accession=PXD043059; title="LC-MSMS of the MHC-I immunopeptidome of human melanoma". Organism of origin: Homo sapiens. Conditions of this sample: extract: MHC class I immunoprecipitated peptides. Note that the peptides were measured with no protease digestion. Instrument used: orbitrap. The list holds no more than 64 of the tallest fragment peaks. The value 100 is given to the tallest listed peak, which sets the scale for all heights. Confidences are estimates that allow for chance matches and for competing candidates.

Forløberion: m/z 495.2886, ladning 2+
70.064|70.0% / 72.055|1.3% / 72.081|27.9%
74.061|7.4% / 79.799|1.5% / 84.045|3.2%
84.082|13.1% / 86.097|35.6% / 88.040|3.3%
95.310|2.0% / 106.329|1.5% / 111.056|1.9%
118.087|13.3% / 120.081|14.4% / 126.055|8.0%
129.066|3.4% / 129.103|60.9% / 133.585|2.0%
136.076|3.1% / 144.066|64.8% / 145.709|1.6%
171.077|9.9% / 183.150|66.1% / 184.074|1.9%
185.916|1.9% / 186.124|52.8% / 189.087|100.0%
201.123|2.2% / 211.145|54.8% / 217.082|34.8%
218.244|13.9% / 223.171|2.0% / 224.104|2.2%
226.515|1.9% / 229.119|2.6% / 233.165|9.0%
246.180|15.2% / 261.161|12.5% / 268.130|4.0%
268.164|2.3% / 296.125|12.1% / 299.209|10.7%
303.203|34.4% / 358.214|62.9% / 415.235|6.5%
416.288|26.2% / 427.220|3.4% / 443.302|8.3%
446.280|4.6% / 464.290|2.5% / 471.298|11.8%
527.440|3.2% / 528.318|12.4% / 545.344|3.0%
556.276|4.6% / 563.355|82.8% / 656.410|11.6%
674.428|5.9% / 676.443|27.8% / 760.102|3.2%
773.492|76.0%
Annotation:
118.087  y1 +V
246.180  y2 +K
303.203  y3 +G
416.288  y4 +I
563.355  y5 +F
676.443  y6 +L
773.492  y7 +P
217.082  b2 +DT
427.220  b4 +PL
296.125  b3-H2O
556.276  b5-H2O
88.040  a1
189.087  a2
183.150  internal PL-CO
186.124  internal GK
211.145  internal PL
233.165  internal LF-CO
261.161  internal LF
299.209  internal IGK
358.214  internal PLF
446.280  internal FIGK
471.298  internal PLFI
528.318  internal PLFIG
656.410  internal PLFIGK
70.064  P immonium
72.081  V immonium
74.061  T immonium
84.082  K-NH3 immonium
86.097  L/I immonium
120.081  F immonium
Ranked matches: {"DTPLFIGKV": "secure, 99%"}
Mods: none; Monoisotopic mass: 988.5593 Da; Mass error: +3.3 ppm; Bond coverage: 7 of 8; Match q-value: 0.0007; From protein: Structural maintenance of chromosomes flexible hinge domain-containing protein 1 (SMCHD1, A6NHR9); Position in protein: 1550-1558; Neutral mass: 988.563 Da